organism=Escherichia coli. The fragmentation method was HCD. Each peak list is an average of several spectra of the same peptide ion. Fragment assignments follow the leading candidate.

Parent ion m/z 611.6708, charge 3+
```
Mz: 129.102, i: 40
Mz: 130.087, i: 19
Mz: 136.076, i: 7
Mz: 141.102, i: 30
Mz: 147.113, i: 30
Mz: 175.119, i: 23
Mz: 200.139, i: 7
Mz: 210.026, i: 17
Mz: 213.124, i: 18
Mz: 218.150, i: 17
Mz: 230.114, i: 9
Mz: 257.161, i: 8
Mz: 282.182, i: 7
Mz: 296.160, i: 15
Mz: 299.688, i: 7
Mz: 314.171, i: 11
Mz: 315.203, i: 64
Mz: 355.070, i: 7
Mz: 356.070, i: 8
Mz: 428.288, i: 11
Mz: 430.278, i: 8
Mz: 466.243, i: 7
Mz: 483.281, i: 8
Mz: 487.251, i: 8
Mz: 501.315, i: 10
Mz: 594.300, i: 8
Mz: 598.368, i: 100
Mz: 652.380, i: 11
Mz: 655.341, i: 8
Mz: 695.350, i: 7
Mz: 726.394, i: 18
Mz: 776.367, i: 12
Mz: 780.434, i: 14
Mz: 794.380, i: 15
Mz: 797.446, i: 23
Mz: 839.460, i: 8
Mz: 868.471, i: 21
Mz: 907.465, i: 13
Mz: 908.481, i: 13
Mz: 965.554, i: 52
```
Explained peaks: [(598.368, "y6"), (965.554, "y10"), (175.119, "y1"), (780.434, "y8-NH3"), (501.315, "y5"), (655.341, "b7"), (487.251, "b5"), (430.278, "y4"), (483.281, "y10++"), (200.139, "b2"), (299.688, "y6++"), (282.182, "int. PAL")]
Best candidate: AKESAPAAAAPAAQPALAAR, probability 99%
Stretches of unproven order: A1-K2, E3-A5, P6-A7, P11-Q14, L17-A19